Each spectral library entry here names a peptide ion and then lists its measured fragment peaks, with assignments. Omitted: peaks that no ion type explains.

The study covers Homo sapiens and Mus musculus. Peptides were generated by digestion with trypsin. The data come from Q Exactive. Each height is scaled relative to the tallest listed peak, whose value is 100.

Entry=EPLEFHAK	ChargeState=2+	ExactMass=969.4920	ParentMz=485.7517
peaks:
70.0657 | 54 = imm P; 84.0448 | 12 = imm E-H2O; 84.0812 | 41 = imm K-NH3; 86.0968 | 100 = imm L/I; 102.0552 | 13 = a1;
110.0714 | 18 = imm H; 120.0808 | 11 = imm F; 129.1022 | 46 = y1-H2O; 130.0862 | 10 = y1-NH3; 147.1125 | 20 = y1;
199.1081 | 4 = a2; 201.1236 | 5 = y2-NH3; 209.0906 | 20 = b2-H2O; 215.1384 | 6 = int LE-CO; 218.1494 | 10 = y2;
243.1328 | 8 = int LE; 285.1335 | 5 = int FH; 355.2070 | 9 = y3; 421.2306 | 4 = y7^2; 502.2769 | 12 = y4;
613.3105 | 4 = y5-H2O; 631.3177 | 10 = y5; 744.4031 | 7 = y6
Estimated probability: 99%

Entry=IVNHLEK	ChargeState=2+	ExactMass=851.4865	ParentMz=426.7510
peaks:
72.0814 | 63 = imm V; 84.0448 | 7 = imm E-H2O; 84.0813 | 19 = imm K-NH3; 86.0969 | 100 = imm L/I; 87.0557 | 4 = imm N;
102.0552 | 4 = imm E; 110.0715 | 21 = imm H; 129.1024 | 22 = y1-H2O; 130.0865 | 14 = y1-NH3; 147.1127 | 19 = y1;
185.1648 | 41 = a2; 213.1599 | 7 = b2; 320.6739 | 3 = y5^2; 365.1933 | 9 = int NHL; 389.2383 | 6 = y3;
464.2646 | 4 = b4; 494.2328 | 5 = int NHLE; 526.3002 | 5 = y4; 623.3134 | 4 = y5-NH3; 640.3415 | 17 = y5
Estimated probability: 90%

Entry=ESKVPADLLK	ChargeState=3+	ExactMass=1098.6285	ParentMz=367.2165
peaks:
84.0449 | 15 = imm E-H2O; 84.0812 | 44 = imm K-NH3; 86.0969 | 100 = imm L/I; 88.0397 | 10 = imm D; 102.0552 | 10 = a1;
129.1022 | 73 = y1-H2O; 130.0862 | 15 = y1-NH3; 147.1127 | 34 = y1; 187.1440 | 9 = y3^2; 260.1962 | 18 = y2;
284.1237 | 7 = int PAD; 300.1543 | 5 = int ADL; 327.1667 | 9 = b3-H2O; 328.7013 | 7 = y6^2; 373.2803 | 8 = y3;
397.2057 | 6 = int PADL; 426.2342 | 52 = b4-H2O; 444.2401 | 6 = b4; 488.3093 | 19 = y4; 523.2855 | 9 = b5-H2O;
559.3462 | 9 = y5; 656.3976 | 7 = y6
Estimated probability: 99%

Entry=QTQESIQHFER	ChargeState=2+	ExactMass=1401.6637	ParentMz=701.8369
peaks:
101.0713 | 37 = a1; 110.0717 | 15 = imm H; 120.0813 | 20 = imm F; 158.0927 | 12 = y1-NH3; 175.1189 | 100 = y1;
202.1190 | 17 = a2; 212.1032 | 28 = b2-H2O; 230.1133 | 27 = b2; 258.1086 | 16 = int QE; 304.1622 | 17 = y2;
329.1818 | 29 = int SIQ; 340.1596 | 12 = b3-H2O; 341.1440 | 28 = b3-NH3; 451.2288 | 40 = y3; 470.1882 | 12 = b4-NH3;
578.2823 | 11 = y9-H2O^2; 578.7741 | 17 = y9-NH3^2; 588.2882 | 55 = y4; 637.8069 | 15 = y10^2; 692.8411 | 97 = precursor-H2O^2;
716.3497 | 51 = y5; 829.4291 | 22 = y6; 916.4618 | 53 = y7; 1045.5051 | 45 = y8; 1173.5743 | 37 = y9
Estimated probability: 99%

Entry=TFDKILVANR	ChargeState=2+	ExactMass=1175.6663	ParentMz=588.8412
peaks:
84.0813 | 60 = imm K-NH3; 86.0969 | 91 = imm L/I; 87.0556 | 7 = imm N; 120.0809 | 21 = imm F; 175.1189 | 42 = y1;
221.1283 | 83 = a2; 249.1241 | 22 = b2; 357.2141 | 8 = int DKI; 360.1984 | 25 = y3; 364.1501 | 18 = b3;
407.2678 | 14 = y7^2; 459.2669 | 36 = y4; 464.7823 | 14 = y8^2; 492.2422 | 8 = b4; 538.3196 | 8 = y9^2;
572.3517 | 100 = y5; 605.3279 | 23 = b5; 685.4351 | 71 = y6; 813.5316 | 21 = y7; 928.5580 | 39 = y8
Estimated probability: 99%